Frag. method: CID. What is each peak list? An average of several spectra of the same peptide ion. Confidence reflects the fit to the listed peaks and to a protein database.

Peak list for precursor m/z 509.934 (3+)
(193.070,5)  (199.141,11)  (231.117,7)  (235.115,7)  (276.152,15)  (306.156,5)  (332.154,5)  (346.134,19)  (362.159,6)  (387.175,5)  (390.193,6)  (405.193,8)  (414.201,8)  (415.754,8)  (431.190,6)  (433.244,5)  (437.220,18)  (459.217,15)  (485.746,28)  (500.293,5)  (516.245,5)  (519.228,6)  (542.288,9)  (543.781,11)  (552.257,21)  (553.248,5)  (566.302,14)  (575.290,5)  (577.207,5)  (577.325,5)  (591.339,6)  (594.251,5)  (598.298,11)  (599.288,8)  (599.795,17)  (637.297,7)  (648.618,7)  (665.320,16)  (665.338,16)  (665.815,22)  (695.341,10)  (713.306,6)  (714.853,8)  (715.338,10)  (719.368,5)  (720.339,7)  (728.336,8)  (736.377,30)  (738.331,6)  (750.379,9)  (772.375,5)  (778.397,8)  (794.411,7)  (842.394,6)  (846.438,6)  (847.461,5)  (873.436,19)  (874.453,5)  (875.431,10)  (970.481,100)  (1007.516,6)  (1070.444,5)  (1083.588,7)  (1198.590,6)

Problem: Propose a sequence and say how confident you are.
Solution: VVMDIPHALFEEK
Estimated probability: 99%

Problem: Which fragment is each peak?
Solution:
- 276.152: y2
- 405.193: y3
- 552.257: y4
- 665.338: y5
- 736.377: y6
- 873.436: y7
- 437.220: y7(2+)
- 970.481: y8
- 485.746: y8(2+)
- 542.288: y9(2+)
- 1198.590: y10
- 599.795: y10(2+)
- 665.320: y11(2+)
- 714.853: y12(2+)
- 199.141: b2
- 387.175: y3-H2O
- 231.117: internal-VM
- 235.115: internal-PH
- 306.156: internal-PHA
- 346.134: internal-VMD
- 390.193: internal-LFE
- 459.217: internal-VMDI
- 566.302: internal-PHALF
- 695.341: internal-PHALFE
- 665.815: y11(2+)+i
- 874.453: y7+i

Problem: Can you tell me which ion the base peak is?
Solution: Assignment for m/z 970.481: y8, i.e. the last 8 residues (PHALFEEK), charge 1+.

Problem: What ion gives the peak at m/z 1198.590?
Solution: The peak at m/z 1198.590 is y10: the last 10 residues (DIPHALFEEK), charge 1+.

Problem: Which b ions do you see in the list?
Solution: b2.